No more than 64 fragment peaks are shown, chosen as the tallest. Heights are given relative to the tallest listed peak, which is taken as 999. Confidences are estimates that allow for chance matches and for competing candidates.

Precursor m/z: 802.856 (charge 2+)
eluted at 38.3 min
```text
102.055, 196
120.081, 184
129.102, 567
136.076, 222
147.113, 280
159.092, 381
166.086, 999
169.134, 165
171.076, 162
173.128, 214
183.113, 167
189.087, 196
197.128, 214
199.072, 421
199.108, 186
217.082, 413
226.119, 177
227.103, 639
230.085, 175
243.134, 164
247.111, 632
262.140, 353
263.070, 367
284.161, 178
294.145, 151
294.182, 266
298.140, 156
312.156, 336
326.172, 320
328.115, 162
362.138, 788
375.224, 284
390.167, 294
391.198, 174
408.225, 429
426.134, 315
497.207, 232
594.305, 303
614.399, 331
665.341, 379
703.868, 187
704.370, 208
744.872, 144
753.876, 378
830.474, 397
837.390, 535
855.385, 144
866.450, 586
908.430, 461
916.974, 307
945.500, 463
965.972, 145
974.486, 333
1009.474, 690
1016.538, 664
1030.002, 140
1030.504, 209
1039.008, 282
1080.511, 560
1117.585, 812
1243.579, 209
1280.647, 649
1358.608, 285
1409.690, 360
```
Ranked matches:
1) VM[Oxidation]DYATAGDAWNFK | 99%
Mods: oxidation on M2
Theoretical neutral mass: 1603.6977 Da
Intensity explained: 37%
Bonds covered: 11 of 13
Organism: Prevotella intermedia
Precursor neutral mass: 1603.697 Da
Stretches of unproven order: V1-M2, G8-D9
Identified fragments: {"120.081": "F immonium", "129.102": "y1-H2O", "136.076": "Y immonium", "147.113": "y1", "159.092": "W immonium", "183.113": "b2-CH4SO", "247.111": "b2", "294.182": "y2", "298.140": "b3-CH4SO", "362.138": "b3", "391.198": "y3-NH3", "408.225": "y3", "426.134": "M[Oxidation]DY internal", "594.305": "y4", "665.341": "y5", "837.390": "y7", "908.430": "y8", "1009.474": "y9", "1080.511": "y10", "1243.579": "y11", "1358.608": "y12"}

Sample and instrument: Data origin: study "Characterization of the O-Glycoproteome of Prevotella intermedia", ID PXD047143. The sample analysed here came from Prevotella intermedia ATCC 25611 = DSM 20706. Sample conditions: strain: ATCC 25611. Cleavage enzyme: trypsin. Which instrument? Orbitrap Fusion Lumos.